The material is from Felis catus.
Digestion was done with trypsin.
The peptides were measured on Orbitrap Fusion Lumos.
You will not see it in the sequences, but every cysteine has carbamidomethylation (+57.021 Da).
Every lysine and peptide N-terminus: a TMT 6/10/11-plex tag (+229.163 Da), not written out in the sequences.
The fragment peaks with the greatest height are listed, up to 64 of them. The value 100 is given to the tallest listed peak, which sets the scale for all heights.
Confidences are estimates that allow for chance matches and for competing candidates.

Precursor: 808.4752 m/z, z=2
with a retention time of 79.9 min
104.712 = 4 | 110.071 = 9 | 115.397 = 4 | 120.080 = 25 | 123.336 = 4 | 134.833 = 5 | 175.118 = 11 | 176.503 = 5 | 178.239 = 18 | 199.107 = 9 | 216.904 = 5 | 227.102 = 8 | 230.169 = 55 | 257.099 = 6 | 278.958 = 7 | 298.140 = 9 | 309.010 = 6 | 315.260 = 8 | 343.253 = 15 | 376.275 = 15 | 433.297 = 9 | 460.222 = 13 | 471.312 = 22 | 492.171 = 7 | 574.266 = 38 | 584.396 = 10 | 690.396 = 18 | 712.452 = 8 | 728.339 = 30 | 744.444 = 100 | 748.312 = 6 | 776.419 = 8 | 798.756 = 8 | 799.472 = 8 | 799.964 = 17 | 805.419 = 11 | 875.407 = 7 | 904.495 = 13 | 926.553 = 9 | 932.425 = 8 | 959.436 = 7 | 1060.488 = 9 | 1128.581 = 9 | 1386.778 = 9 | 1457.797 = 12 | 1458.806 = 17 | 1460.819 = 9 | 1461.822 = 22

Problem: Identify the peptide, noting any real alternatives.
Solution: LQIQVDEQGK
Conf.: 0.99
Also possible: nothing close

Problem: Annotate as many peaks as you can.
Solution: 230.169 -> whole tag, 315.260 -> a1, 343.253 -> b1, 376.275 -> y1, 433.297 -> y2, 471.312 -> b2, 584.396 -> b3, 690.396 -> y4, 712.452 -> b4, 799.472 -> precursor-18^2, 799.964 -> precursor-17^2, 805.419 -> y5, 904.495 -> y6, 926.553 -> b6

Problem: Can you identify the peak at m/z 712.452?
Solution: m/z 712.452, ion b4, the first 4 residues (LQIQ), charge 1+.

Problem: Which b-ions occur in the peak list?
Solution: b1, b2, b3, b4 and b6.